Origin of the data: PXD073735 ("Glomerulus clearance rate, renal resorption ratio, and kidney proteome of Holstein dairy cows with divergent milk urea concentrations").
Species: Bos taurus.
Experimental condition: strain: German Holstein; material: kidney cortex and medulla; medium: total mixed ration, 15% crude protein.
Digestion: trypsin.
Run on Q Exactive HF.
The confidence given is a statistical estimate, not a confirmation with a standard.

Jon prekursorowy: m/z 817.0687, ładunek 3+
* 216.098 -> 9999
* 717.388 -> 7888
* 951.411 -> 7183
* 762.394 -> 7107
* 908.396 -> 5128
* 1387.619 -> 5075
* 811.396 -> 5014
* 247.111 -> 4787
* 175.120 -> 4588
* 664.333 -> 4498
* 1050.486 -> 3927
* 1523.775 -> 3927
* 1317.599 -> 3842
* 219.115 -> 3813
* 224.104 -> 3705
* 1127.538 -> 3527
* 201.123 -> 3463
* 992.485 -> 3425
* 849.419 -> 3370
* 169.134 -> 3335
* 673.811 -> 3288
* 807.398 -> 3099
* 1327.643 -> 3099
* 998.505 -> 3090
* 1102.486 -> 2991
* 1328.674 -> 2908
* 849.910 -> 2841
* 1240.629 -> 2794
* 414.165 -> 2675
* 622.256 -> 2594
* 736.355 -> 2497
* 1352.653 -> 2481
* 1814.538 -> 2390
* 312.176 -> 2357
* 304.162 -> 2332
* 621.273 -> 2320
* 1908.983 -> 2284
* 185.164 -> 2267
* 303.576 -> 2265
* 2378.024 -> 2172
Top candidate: QPGPSGDLC[+71.0371]PVSLESGHPVSWTK - fairly high
Modifications: propionamide on C9
Mass error: +4.0 ppm
Intensity explained: 35%
Bond coverage: 7 of 22
From protein: Methionine--tRNA ligase, mitochondrial (MARS2, A6H7E1)
Organism: Bos taurus
Residues the ladder does not order: Q1-L8, P10-V11, S15-H17, P18-K23
Assignments:
* 216.098 -> 9999 unassigned
* 717.388 -> 7888 y6
* 951.411 -> 7183 unassigned
* 762.394 -> 7107 y14 2+
* 908.396 -> 5128 b9-H2O
* 1387.619 -> 5075 unassigned
* 811.396 -> 5014 p-NH3 3+
* 247.111 -> 4787 unassigned
* 175.120 -> 4588 unassigned
* 664.333 -> 4498 y12 2+
* 1050.486 -> 3927 unassigned
* 1523.775 -> 3927 y14
* 1317.599 -> 3842 unassigned
* 219.115 -> 3813 unassigned
* 224.104 -> 3705 unassigned
* 1127.538 -> 3527 y10
* 201.123 -> 3463 unassigned
* 992.485 -> 3425 unassigned
* 849.419 -> 3370 y15 2+
* 169.134 -> 3335 unassigned
* 673.811 -> 3288 unassigned
* 807.398 -> 3099 unassigned
* 1327.643 -> 3099 y12
* 998.505 -> 3090 y9
* 1102.486 -> 2991 unassigned
* 1328.674 -> 2908 unassigned
* 849.910 -> 2841 unassigned
* 1240.629 -> 2794 y11
* 414.165 -> 2675 unassigned
* 622.256 -> 2594 b7-NH3
* 736.355 -> 2497 unassigned
* 1352.653 -> 2481 unassigned
* 1814.538 -> 2390 unassigned
* 312.176 -> 2357 unassigned
* 304.162 -> 2332 unassigned
* 621.273 -> 2320 unassigned
* 1908.983 -> 2284 unassigned
* 185.164 -> 2267 unassigned
* 303.576 -> 2265 unassigned
* 2378.024 -> 2172 unassigned